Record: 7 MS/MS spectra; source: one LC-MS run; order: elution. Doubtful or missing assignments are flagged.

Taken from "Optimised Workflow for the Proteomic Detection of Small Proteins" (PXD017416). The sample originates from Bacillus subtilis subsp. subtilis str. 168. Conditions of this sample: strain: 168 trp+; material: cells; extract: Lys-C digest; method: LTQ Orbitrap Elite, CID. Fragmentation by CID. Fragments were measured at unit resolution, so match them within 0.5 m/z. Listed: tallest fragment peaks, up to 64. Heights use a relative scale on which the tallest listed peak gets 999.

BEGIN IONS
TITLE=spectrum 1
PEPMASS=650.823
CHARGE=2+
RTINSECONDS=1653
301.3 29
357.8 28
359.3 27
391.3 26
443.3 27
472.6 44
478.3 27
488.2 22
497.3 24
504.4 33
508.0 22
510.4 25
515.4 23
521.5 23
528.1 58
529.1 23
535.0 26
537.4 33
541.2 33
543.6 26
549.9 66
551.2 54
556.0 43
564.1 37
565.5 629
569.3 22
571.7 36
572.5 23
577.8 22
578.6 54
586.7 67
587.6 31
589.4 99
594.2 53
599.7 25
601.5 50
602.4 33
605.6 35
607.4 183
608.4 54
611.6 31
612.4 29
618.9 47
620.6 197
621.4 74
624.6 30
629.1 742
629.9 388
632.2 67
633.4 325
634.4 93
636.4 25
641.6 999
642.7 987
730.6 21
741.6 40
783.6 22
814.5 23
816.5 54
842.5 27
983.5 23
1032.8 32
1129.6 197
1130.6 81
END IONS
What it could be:
* [Carbamyl]-KPSETLNEPDK - 80%
* K[Carbamyl]PSETLNEPDK - 10%
The doubt is over which residue is modified.
Protein's organism: Bacillus subtilis
Ions assigned (first sequence):
359.3  y3
488.2  y4
565.5  y10(2+)
569.3  b5-NH3
641.6  precursor-H2O(2+)
816.5  y7
1129.6  y10
1130.6  y10+i

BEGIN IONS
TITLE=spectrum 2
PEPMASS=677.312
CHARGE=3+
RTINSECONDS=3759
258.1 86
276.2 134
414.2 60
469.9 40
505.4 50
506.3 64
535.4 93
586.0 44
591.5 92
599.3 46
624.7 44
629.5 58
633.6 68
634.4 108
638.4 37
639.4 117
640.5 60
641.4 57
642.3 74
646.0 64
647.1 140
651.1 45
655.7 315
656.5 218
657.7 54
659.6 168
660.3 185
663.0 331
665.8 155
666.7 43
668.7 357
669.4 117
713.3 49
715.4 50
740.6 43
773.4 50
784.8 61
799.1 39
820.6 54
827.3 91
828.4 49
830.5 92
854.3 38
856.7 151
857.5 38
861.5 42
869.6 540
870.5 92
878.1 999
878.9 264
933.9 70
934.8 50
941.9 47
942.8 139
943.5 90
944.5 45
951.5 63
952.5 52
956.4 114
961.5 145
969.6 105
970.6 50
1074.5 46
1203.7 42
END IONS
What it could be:
* [Carbamyl]-TEERTLGMIENNHADEK - 85%
Bonds covered: 12 of 16 | Protein's organism: Bacillus subtilis
Ions assigned:
276.2  y2
535.4  y9(2+)
599.3  y5
642.3  b5-H2O
659.6  b11(2+)
660.3  b5
713.3  y6
773.4  b6
784.8  b13(2+)
820.6  b14(2+)
827.3  y7
828.4  y7+i
830.5  b7
878.1  b15(2+)
942.8  b16(2+)
956.4  y8
961.5  b8
1074.5  b9

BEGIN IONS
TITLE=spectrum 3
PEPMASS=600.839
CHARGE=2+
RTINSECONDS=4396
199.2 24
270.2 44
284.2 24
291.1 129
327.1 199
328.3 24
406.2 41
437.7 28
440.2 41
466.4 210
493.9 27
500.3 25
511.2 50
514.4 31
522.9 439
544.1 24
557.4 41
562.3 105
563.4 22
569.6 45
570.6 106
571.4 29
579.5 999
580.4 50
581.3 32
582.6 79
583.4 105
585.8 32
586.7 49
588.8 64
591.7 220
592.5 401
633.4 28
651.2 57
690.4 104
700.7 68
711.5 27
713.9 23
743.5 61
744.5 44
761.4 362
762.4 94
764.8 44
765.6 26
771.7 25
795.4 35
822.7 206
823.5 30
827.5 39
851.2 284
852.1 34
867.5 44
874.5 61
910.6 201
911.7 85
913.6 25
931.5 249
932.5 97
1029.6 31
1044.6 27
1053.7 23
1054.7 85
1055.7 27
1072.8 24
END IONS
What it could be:
* [Carbamyl]-LIGIAQRDGSK - 90%
Bonds covered: 9 of 10 | Protein's organism: Bacillus subtilis
Ions assigned:
270.2  b2
291.1  y3
327.1  b3
406.2  y4
437.7  y8(2+)
440.2  b4
466.4  y9(2+)
511.2  b5
522.9  y10(2+)
562.3  y5
563.4  y5+i
591.7  precursor-H2O(2+)
690.4  y6
761.4  y7
762.4  y7+i
795.4  b7
874.5  y8
910.6  b8
911.7  b8+i
931.5  y9
932.5  y9+i
1044.6  y10
1054.7  b10
1055.7  b10+i

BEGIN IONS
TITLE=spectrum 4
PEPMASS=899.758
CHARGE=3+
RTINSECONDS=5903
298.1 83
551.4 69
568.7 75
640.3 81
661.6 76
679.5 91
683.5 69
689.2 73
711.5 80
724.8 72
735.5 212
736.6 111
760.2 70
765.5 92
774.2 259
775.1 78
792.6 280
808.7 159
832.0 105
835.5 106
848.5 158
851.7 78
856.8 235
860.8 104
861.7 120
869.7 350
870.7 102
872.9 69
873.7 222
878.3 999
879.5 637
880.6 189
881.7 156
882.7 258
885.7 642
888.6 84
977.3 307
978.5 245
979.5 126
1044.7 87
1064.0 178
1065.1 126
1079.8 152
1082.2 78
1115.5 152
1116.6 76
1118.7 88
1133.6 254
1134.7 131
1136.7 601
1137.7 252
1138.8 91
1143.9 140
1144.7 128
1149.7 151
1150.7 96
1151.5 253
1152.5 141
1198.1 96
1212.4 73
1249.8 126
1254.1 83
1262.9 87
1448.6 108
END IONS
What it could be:
* [Carbamyl]-C[Carbamidomethyl]AHC[Carbamidomethyl]YLESSPEALGTVSIEQFKK - 75%
Ions assigned:
679.5  y5
689.2  b11(2+)
724.8  b12(2+)
774.2  y14(2+)
792.6  y6
808.7  y21(3+) or y15-H2O(2+)
848.5  b6
879.5  y7
880.6  y7+i
977.3  b7
978.5  y8
979.5  y8+i
1064.0  y19(2+)
1079.8  y9
1118.7  y10-H2O
1133.6  b9-H2O
1134.7  b9-H2O+i
1136.7  y10
1137.7  y10+i
1143.9  y20(2+)
1151.5  b9
1152.5  b9+i
1249.8  y11
1448.6  b12

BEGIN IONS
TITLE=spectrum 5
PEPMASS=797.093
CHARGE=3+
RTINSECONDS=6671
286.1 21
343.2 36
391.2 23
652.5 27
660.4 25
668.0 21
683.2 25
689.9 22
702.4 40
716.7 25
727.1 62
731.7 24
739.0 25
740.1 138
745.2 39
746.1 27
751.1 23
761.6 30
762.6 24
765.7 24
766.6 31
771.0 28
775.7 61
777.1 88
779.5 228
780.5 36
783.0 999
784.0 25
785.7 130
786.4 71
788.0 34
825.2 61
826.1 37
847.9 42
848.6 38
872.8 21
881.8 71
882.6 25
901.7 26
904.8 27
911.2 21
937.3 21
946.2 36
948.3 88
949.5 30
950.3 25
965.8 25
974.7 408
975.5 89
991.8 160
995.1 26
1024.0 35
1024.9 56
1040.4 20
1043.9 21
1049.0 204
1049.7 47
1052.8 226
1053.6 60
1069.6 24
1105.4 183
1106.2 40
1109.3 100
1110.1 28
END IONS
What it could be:
* [Carbamyl]-HINSSLLENRIGQYFVTINK - 40%
Ions assigned:
727.1  y12(2+)
847.9  y14(2+)
948.3  y16(2+)
991.8  y17(2+)
1049.0  y18(2+)
1069.6  y9
1105.4  y19(2+)

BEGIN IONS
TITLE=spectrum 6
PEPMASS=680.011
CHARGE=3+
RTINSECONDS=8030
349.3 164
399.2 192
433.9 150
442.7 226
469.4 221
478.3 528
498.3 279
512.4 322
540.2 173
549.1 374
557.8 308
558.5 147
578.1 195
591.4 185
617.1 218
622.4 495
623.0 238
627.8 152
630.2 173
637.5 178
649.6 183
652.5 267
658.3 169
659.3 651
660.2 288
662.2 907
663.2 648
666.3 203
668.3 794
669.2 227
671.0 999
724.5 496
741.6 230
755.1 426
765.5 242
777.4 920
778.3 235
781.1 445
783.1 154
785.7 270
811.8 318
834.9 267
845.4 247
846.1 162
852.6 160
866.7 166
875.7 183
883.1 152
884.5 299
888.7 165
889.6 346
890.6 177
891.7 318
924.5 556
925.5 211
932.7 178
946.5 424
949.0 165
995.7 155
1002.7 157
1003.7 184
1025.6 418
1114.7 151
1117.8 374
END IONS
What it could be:
* [Carbamidomethyl]-VNQIGTLTETFDAIEMAK - 60%
Ions assigned:
349.3  y3
399.2  b3
478.3  y4
512.4  b4
549.1  b10-H2O(2+)
557.8  b10(2+)
578.1  y10(2+)
591.4  y5
622.4  b11-H2O(2+)
652.5  b6-H2O
662.2  y6
724.5  b13(2+)
765.5  b7-H2O
777.4  y7
778.3  y7+i
781.1  b14(2+)
845.4  b15(2+)
884.5  b8 or y16(2+)
924.5  y8
925.5  y8+i
946.5  b17(2+)
1025.6  y9
1114.7  b10

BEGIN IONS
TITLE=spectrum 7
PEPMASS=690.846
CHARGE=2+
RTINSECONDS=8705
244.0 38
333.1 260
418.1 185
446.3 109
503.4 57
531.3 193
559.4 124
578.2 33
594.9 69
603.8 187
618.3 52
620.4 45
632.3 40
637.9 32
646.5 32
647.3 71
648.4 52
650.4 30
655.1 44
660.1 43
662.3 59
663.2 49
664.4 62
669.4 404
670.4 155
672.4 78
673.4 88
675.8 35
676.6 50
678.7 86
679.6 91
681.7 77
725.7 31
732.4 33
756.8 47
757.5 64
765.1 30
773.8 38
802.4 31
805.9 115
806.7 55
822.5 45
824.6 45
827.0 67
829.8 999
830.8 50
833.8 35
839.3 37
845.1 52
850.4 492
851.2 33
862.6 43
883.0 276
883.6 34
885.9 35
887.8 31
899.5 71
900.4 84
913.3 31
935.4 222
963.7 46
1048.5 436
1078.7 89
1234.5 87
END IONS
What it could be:
* [Carbamyl]-MQDLYQLIGEK - 90%
Bonds covered: 8 of 10 | Protein's organism: Bacillus subtilis
Ions assigned:
333.1  y3
418.1  b3
446.3  y4
531.3  b4
559.4  y5
603.8  y10(2+)
669.4  y6-H2O
822.5  b6
850.4  y7
935.4  b7
963.7  y8
1048.5  b8
1078.7  y9
1234.5  b10